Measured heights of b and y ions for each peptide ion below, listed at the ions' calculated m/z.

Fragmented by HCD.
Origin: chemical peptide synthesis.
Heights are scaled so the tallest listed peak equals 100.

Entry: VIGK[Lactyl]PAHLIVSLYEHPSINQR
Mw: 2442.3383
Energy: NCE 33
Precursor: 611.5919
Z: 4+
mz_values: [175.119,213.160,357.698,417.220,426.228,490.749,572.281,602.660,617.337,626.339,628.823,658.690,672.339,676.382,714.389,714.397,721.873,725.395,744.403,778.415,782.097,834.957,851.448,888.530,903.487,939.005,980.491,987.531,1143.554,1256.638,1343.670,1442.739,1555.823,1668.907]
intensity_values: [12,15,9,8,14,2,5,14,7,3,3,39,9,8,100,100,12,3,25,18,5,14,22,5,9,6,14,26,14,4,15,11,5,3]
ion: ["y1","b2","y6^2","y3","y7^2","y8^2","y9^2","y15^3","y5","y16^3","y10^2","y17^3","y11^2","b18^3","y6","b19^3","y12^2","y18^3","y19^3","y13^2","y20^3","y14^2","y7","b8","y15^2","y16^2","y8","y17^2","y9","y10","y11","y12","y13","y14"]

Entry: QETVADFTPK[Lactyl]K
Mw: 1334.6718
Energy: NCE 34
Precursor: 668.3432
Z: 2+
mz_values: [147.113,258.108,347.229,359.156,444.282,545.329,692.398,807.425,878.462,977.530,1078.578]
intensity_values: [18,15,9,7,100,17,13,22,38,11,16]
ion: ["y1","b2","y2","b3","y3","y4","y5","y6","y7","y8","y9"]

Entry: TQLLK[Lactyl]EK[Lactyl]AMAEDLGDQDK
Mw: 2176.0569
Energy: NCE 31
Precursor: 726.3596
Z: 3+
mz_values: [147.113,230.114,262.140,343.198,390.198,456.282,505.225,528.800,562.247,594.321,656.398,675.331,694.361,785.440,790.358,861.399,919.400,985.556,990.437,1015.983,1056.594,1121.478,1187.634,1192.515,1258.671]
intensity_values: [75,100,21,58,17,10,25,6,50,13,32,15,29,4,23,4,44,10,50,2,6,40,4,7,4]
ion: ["y1","b2","y2","b3","y3","b4","y4","b8^2","y5","b9^2","b5","y6","b11^2","b6","y7","y14^2","y8","b7","y9","b17^2","b8","y10","b9","y11","b10"]

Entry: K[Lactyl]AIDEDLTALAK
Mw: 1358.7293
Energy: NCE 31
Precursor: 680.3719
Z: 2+
mz_values: [147.113,218.150,272.160,331.234,385.245,402.271,500.271,503.319,515.259,544.795,607.319,616.403,629.314,731.430,857.425,860.472,958.473,975.499,1088.583,1159.620,1213.631]
intensity_values: [60,22,100,16,59,23,16,17,4,7,6,11,2,10,3,16,5,69,81,12,1]
ion: ["y1","y2","b2","y3","b3","y4","b4","y5","b9^2","y10^2","b11^2","y6","b5","y7","b7","y8","b8","y9","y10","y11","b11"]

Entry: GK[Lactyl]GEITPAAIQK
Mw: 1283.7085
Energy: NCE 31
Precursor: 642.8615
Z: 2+
mz_values: [147.113,258.145,275.171,315.166,388.255,421.261,444.209,459.293,557.293,569.809,614.351,627.382,658.341,728.430,755.393,826.430,841.514,970.557,1010.552,1027.578]
intensity_values: [21,100,20,35,10,1,23,13,9,1,11,68,2,42,4,3,43,9,3,78]
ion: ["y1","b2","y2","b3","y3","y8^2","b4","y4","b5","b11^2","y11^2","y6","b6","y7","b7","b8","y8","y9","b10","y10"]

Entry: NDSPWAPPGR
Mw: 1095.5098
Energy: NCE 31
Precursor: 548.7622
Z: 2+
mz_values: [175.119,230.077,232.140,317.109,329.193,342.185,390.711,414.162,426.246,434.227,497.283,671.278,683.362,768.331,780.415,867.447]
intensity_values: [52,39,1,11,13,7,23,2,100,7,37,4,30,11,44,13]
ion: ["y1","b2","y2","b3","y3","y6^2","y7^2","b4","y4","y8^2","y5","b6","y6","b7","y7","y8"]

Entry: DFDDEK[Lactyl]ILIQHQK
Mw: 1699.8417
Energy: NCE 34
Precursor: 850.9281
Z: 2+
mz_values: [147.113,263.103,275.171,378.130,412.230,493.157,540.289,540.332,622.199,653.373,766.457,822.315,879.541,935.399,1048.483,1079.657,1208.700,1323.727,1438.754]
intensity_values: [24,56,26,40,86,30,42,6,29,71,100,33,72,14,5,38,11,10,9]
ion: ["y1","b2","y2","b3","y3","b4","y4","y8^2","b5","y5","y6","b6","y7","b7","b8","y8","y9","y10","y11"]

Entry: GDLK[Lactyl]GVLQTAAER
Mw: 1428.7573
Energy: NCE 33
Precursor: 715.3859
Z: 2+
mz_values: [173.056,175.119,286.140,304.162,375.199,446.236,486.256,543.277,547.283,572.820,629.362,642.346,675.342,755.430,788.426,887.495,944.516,1144.632]
intensity_values: [2,17,6,1,5,5,5,2,14,2,1,3,19,1,46,15,100,12]
ion: ["b2","y1","b3","y2","y3","y4","b4","b5","y5","y10^2","y11^2","b6","y6","b7","y7","y8","y9","y10"]

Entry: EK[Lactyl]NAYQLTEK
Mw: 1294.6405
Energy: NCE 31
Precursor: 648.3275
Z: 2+
mz_values: [147.113,276.155,330.166,377.203,403.688,444.209,483.748,490.287,510.753,515.246,583.806,618.346,781.409,806.368,852.446,919.452,966.489,1020.500,1166.605]
intensity_values: [88,44,48,85,1,10,1,45,3,8,13,48,55,2,51,5,100,3,1]
ion: ["y1","y2","b2","y3","b6^2","b3","y8^2","y4","b8^2","b4","y9^2","y5","y6","b6","y7","b7","y8","b8","y9"]